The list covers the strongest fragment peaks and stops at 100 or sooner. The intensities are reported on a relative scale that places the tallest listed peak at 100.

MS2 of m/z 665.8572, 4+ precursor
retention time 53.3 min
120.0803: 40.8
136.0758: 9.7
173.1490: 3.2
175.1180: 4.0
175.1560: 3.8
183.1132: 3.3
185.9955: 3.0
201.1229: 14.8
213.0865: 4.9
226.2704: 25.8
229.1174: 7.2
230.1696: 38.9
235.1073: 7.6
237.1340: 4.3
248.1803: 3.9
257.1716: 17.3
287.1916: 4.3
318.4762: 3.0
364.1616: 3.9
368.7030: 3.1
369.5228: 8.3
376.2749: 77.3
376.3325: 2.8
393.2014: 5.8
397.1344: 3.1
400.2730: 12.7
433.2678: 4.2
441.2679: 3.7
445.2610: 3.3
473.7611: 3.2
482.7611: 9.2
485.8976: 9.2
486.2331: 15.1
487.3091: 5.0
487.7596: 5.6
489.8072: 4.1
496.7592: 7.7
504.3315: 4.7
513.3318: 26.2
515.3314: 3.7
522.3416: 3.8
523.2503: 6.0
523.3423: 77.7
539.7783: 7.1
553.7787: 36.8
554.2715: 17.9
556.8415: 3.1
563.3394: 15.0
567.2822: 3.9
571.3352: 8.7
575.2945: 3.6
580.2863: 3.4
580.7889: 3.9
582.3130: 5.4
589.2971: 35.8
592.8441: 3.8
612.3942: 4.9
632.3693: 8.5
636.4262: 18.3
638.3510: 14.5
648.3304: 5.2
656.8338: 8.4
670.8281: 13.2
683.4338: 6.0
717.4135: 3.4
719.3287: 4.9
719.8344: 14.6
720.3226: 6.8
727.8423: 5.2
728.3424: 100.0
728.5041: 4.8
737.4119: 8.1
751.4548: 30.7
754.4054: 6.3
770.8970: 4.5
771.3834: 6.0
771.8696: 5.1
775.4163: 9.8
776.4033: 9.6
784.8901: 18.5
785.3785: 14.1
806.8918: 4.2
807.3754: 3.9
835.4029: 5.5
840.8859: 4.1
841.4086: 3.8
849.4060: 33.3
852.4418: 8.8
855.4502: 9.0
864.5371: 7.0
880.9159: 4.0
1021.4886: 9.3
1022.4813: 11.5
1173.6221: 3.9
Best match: [TMT6plex]-NTHATTHNAYDLEVIDIFK[TMT6plex] (confident)
PTMs: a TMT 6/10/11-plex tag on the N-terminus and a TMT 6/10/11-plex tag on K19; Chemical formula: C114[13C]8H188N28[15N]2O36; Theoretical neutral mass: 2659.4012 Da; Precursor mass error: -0.6 ppm; Share of listed intensity explained: 61%; Bonds covered: 16 of 18; From protein: Poly [ADP-ribose] polymerase 1 (PARP1, P09874); Protein positions: 820-838; Taxon: Homo sapiens; Precursor neutral mass: 2659.400 Da; Residues whose order the peaks leave open: N1-T2, A4-T5
Annotated peaks:
  120.0803 F immonium
  136.0758 Y immonium
  201.1229 internal-DL-CO
  229.1174 internal-DL
  230.1696 whole tag
  235.1073 internal-AY
  368.7030 b5-H2O++
  369.5228 b8+++
  376.2749 y1
  393.2014 b9+++
  441.2679 internal-VIDI
  445.2610 b2
  485.8976 b11+++
  486.2331 b11+++ isotope
  496.7592 b7++
  523.3423 y2
  553.7787 b8++
  580.7889 b9-NH3++
  582.3130 b3
  589.2971 b9++
  636.4262 y3
  670.8281 b10++
  719.8344 b11-NH3++
  728.3424 b11++
  751.4548 y4
  754.4054 b5
  784.8901 b12++
  840.8859 b13-NH3++
  849.4060 b13++
  855.4502 b6
  864.5371 y5

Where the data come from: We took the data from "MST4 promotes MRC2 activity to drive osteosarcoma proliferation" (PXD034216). Organism(s): Homo sapiens. The sample: strain: SaOS-2; material: osteosarcoma cells; tmt mix: MST4 overexpression and empty vector control, three replicates each. Enzyme: trypsin. Spectra were recorded on Orbitrap Fusion using HCD fragmentation.